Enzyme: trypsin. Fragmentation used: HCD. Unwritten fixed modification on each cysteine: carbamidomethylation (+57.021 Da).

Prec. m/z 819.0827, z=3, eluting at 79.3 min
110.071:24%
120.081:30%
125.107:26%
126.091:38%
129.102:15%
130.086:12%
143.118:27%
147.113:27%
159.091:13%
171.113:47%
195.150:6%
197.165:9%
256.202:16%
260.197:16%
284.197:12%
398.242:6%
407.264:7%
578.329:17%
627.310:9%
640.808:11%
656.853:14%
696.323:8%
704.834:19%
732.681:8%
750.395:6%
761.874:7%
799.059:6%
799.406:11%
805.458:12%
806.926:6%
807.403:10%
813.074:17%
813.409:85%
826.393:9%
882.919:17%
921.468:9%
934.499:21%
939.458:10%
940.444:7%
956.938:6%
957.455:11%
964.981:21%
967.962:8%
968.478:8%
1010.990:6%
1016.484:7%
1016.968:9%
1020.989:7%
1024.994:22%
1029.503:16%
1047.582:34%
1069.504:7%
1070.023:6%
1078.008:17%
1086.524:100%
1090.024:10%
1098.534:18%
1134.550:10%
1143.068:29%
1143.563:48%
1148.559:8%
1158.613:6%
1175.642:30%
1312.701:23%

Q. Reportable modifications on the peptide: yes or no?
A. Yes, it has acetylation on the N-terminus.

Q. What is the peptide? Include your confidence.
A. [Acetyl]-KINESTQNWHQLENIGNFIK
Certainty: confident

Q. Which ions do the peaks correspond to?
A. {"y1": 147.113, "y2": 260.197, "y3": 407.264, "y5": 578.329, "y7": 805.458, "y8": 934.499, "y9": 1047.582, "y10": 1175.642, "y11": 1312.701, "y11++": 656.853, "y15++": 921.468, "y16++": 964.981, "y17++": 1029.503, "y18++": 1086.524, "y19++": 1143.068, "b1": 171.113, "b2": 284.197, "b3": 398.242, "b8": 957.455, "b10++": 640.808, "b11++": 704.834, "b14++": 882.919, "b15++": 939.458, "b16++": 967.962, "b17++": 1024.994, "b18++": 1098.534, "y1-H2O": 129.102, "y1-NH3": 130.086, "y10-NH3": 1158.613, "y17-NH3++": 1020.989, "y18-NH3++": 1078.008, "y19-NH3++": 1134.550, "b7-NH3": 826.393, "b8-NH3": 940.444, "b11-NH3++": 696.323, "b17-NH3++": 1016.484, "b18-NH3++": 1090.024, "a1": 143.118, "a2": 256.202, "precursor-H2O+++": 813.074, "precursor-NH3+++": 813.409, "imm. H": 110.071, "imm. F": 120.081, "imm. W": 159.091, "y19++ isotope": 1143.563}